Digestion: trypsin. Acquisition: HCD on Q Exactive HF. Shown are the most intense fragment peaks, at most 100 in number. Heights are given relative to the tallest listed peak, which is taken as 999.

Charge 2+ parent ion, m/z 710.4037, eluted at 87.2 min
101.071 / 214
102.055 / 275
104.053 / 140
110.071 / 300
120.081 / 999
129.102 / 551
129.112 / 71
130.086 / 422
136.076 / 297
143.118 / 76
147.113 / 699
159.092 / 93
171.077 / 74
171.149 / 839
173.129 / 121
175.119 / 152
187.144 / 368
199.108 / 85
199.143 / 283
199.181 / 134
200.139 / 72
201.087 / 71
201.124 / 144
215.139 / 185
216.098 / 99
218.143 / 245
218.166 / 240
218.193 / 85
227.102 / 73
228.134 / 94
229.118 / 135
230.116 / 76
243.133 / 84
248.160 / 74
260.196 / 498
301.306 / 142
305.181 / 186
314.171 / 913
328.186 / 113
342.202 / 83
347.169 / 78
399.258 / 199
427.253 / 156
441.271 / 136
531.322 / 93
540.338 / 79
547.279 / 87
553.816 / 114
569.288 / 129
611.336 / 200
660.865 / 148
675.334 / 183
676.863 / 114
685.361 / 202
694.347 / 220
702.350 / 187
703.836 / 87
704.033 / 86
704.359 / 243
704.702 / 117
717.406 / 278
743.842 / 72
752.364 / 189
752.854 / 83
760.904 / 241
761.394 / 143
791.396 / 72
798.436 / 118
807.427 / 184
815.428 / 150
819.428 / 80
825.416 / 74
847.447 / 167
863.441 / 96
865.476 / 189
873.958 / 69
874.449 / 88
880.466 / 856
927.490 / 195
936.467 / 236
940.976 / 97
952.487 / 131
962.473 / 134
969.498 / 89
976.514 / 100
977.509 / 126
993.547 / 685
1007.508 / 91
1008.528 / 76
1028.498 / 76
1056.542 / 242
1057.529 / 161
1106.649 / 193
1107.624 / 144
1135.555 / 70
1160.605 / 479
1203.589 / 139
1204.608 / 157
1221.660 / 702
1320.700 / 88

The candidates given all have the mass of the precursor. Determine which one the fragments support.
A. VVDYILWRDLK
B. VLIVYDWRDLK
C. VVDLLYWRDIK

C. A count of matched b and y ions gives 12 for A, 6 for B and 15 for C.

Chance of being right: 0.99
Ion assignments:
147.113 y1
260.196 y2
531.322 y4
717.406 y5
880.466 y6
993.547 y7
553.816 y8²⁺
1221.660 y9
611.336 y9²⁺
660.865 y10²⁺
199.143 b2
314.171 b3
427.253 b4
540.338 b5
1160.605 b9
129.102 y1-H2O
130.086 y1-NH3
863.441 y6-NH3
976.514 y7-NH3
171.149 a2
399.258 a4
201.124 internal DL-CO
229.118 internal DL
328.186 internal VDL
342.202 internal DLL
441.271 internal VDLL
129.112 immonium R
136.076 immonium Y
159.092 immonium W